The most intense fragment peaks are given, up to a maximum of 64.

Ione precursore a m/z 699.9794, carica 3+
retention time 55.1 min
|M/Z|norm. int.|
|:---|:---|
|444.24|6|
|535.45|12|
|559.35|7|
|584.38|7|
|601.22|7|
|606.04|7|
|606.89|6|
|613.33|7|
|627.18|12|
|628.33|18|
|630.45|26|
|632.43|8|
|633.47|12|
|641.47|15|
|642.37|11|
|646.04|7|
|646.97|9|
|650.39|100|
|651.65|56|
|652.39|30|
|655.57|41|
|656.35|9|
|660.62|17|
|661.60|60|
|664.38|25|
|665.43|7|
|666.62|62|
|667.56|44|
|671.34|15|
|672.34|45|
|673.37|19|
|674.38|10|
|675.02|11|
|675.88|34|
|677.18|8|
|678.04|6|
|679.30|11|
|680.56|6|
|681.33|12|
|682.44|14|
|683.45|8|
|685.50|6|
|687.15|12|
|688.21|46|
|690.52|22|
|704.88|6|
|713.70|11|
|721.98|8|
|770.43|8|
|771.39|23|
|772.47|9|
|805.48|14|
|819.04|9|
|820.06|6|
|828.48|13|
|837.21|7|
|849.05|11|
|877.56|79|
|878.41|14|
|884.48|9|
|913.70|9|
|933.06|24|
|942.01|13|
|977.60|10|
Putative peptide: GSAEGSS[Phospho]DEEGKLVIDEPAK (prob. 0.75) / GSAEGS[Phospho]SDEEGKLVIDEPAK (prob. 0.20)
Too few site-determining ions to place the modification firmly.
Taxon: Mus musculus
Interpreted peaks, assuming the first:
444.24: y4+
535.45: y10++
559.35: y5+
664.38: b13++ or y12++
672.34: y6+
673.37: y6+ iso1
704.88: b14-H2O++
770.43: b15++
771.39: y7+
772.47: y7+ iso1
805.48: y14++
849.05: y15++
877.56: y16++
884.48: y8+
942.01: y17++
977.60: y18++

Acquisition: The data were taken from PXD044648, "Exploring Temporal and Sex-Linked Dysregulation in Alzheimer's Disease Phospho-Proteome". The material is from Mus musculus. Sample details: material: hippocampus; time: 9 months of age; extract: TiO2-enriched phosphopeptides. Proteins were cut into peptides with trypsin. Data were collected with CID fragmentation on LTQ Orbitrap Elite. Low-resolution MS/MS; allow 0.5 m/z on fragment masses.